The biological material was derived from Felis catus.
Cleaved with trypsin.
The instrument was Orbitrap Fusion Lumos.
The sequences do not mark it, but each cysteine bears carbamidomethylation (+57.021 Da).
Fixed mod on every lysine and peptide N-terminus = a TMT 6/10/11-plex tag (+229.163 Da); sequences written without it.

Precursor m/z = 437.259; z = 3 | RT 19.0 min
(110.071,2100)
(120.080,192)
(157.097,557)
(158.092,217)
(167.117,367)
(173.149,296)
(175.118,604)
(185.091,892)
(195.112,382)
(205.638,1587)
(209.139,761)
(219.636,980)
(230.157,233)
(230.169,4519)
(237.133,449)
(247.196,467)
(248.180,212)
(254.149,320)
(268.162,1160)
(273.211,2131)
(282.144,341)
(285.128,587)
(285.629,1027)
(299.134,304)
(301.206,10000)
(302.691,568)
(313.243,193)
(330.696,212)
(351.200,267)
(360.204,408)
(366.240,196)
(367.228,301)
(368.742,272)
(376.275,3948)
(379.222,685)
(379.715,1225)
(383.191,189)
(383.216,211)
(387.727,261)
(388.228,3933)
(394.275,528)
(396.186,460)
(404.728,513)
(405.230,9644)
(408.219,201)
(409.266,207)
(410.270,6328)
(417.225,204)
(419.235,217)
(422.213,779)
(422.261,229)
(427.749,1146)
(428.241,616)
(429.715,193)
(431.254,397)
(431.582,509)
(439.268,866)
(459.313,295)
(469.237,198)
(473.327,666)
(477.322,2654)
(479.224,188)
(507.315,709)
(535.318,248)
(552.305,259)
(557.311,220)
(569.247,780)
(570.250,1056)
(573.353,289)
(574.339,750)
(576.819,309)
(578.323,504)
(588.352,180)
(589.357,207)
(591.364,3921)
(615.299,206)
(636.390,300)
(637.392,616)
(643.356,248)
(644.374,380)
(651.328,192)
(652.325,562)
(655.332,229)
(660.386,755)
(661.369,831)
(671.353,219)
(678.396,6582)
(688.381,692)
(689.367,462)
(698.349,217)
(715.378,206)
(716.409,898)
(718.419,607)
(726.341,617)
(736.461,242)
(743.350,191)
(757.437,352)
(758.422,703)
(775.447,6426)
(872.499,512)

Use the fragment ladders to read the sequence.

Precursor record: m/z 437.259 | charge 3+ | neutral mass 1308.755 Da.

y series from the C-terminal end, starting value H2O + H+ (19.018):
y1 376.275: +357.257 = K(+229.16)
y2 477.322: +101.047 = T
y3 591.364: +114.042 = N
y4 678.396: +87.032 = S
y5 775.447: +97.051 = P
y6 872.499: +97.052 = P
MH+ exceeds the last y ion by 437.26, corresponding to perhaps A + H, after taking off the terminal +229.16 (order unknown)

Beginning at a proton (1.007), read the b ions from the N-terminus:
b1 301.206: +300.199 = A with the terminal +229.16
b3 535.318: +234.112 = perhaps A + Y, or F + S, or H + P (order unknown)

b 301.206 plus y 872.499 differs from the neutral mass plus two protons by 137.06 = H

Peptide match AHPPSNTK; calc. mass 1308.756 Da.

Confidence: confident
Identified fragments: 376.275 = y1, 477.322 = y2, 591.364 = y3, 678.396 = y4, 775.447 = y5, 388.228 = y5^2, 872.499 = y6, 301.206 = b1, 219.636 = b2^2, 535.318 = b3, 268.162 = b3^2, 360.204 = b5^2, 417.225 = b6^2, 459.313 = y2-H2O, 230.157 = y2-H2O^2, 573.353 = y3-H2O, 574.339 = y3-NH3, 660.386 = y4-H2O, 661.369 = y4-NH3, 330.696 = y4-H2O^2, 757.437 = y5-H2O, 758.422 = y5-NH3, 379.222 = y5-H2O^2, 379.715 = y5-NH3^2, 427.749 = y6-H2O^2, 428.241 = y6-NH3^2, 351.200 = b5-H2O^2, 408.219 = b6-H2O^2, 273.211 = a1, 410.270 = a2, 431.254 = precursor-H2O^3, 431.582 = precursor-NH3^3, 157.097 = int. PS-CO, 167.117 = int. PP-CO, 185.091 = int. PS, 195.112 = int. PP, 282.144 = int. PPS, 299.134 = int. PSN, 396.186 = int. PPSN, 110.071 = imm(H), 230.169 = tag ion